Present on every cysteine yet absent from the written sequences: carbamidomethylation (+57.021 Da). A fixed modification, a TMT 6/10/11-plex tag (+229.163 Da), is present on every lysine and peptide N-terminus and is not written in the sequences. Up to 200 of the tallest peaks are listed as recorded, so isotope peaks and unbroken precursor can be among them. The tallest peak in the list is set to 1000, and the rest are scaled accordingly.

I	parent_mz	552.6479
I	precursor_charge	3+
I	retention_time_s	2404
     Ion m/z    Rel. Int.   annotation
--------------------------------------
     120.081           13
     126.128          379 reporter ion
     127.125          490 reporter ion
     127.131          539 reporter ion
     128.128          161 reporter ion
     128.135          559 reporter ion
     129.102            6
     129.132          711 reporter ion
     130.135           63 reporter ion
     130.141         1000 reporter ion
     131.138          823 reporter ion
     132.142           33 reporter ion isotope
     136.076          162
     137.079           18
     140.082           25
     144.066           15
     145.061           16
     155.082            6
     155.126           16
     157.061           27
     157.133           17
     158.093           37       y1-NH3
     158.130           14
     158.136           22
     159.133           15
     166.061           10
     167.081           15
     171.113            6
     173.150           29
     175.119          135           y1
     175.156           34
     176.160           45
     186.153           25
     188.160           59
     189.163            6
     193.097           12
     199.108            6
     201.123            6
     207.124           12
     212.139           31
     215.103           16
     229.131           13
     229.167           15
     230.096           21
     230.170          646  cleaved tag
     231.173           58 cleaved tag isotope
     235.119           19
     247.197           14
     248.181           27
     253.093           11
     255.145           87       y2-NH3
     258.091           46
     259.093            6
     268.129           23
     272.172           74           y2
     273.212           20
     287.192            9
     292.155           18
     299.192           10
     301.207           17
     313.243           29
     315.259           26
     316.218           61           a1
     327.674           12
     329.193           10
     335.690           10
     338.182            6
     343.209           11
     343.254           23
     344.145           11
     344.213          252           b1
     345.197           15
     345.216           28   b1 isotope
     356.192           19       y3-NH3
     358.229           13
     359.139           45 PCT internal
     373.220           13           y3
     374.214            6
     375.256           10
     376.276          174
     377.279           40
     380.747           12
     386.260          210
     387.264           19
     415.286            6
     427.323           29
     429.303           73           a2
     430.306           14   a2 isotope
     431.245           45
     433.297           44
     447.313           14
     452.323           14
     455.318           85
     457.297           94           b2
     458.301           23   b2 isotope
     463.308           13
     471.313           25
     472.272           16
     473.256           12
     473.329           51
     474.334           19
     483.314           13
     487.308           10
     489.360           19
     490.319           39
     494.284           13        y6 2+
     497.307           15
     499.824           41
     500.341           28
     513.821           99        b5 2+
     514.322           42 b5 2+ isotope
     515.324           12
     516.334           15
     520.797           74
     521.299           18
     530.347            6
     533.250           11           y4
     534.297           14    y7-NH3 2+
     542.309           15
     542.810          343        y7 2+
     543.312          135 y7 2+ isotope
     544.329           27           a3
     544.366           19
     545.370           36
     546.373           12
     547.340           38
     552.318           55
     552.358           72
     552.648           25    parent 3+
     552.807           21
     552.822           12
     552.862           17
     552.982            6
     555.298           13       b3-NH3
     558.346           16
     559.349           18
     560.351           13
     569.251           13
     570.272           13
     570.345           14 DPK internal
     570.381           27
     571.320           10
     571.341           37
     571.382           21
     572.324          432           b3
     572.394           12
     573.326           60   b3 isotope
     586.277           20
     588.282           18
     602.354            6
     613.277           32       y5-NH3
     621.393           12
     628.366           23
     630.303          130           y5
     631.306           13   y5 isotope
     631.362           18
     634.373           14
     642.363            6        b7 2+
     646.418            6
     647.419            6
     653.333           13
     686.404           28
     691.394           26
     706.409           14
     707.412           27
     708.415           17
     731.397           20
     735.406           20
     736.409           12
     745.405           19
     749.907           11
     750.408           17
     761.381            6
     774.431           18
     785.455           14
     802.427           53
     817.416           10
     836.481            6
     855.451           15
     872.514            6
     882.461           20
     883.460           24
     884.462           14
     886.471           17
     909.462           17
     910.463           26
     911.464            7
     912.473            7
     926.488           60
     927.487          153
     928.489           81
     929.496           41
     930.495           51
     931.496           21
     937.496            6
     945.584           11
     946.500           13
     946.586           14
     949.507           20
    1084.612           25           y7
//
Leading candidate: NIDPKPCTPR
Match probability: 0.99
PTMs: only the fixed ones; Elemental formula: C66[13C]8H124N18[15N]2O20S; Calculated mass: 1654.9231 Da; Mass error: -0.7 ppm; Share of listed intensity explained: 67%; Backbone bonds with an ion: 9 of 9; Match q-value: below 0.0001; From protein: DAZ-associated protein 1 (Dazap1, Q9JII5); Taxon: Mus musculus; Residues the ladder does not order: none

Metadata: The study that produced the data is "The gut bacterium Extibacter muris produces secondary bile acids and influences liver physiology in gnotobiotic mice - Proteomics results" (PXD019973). The sample was obtained from Mus musculus. Enzymatic digestion was performed using trypsin. Which instrument? Q Exactive HF.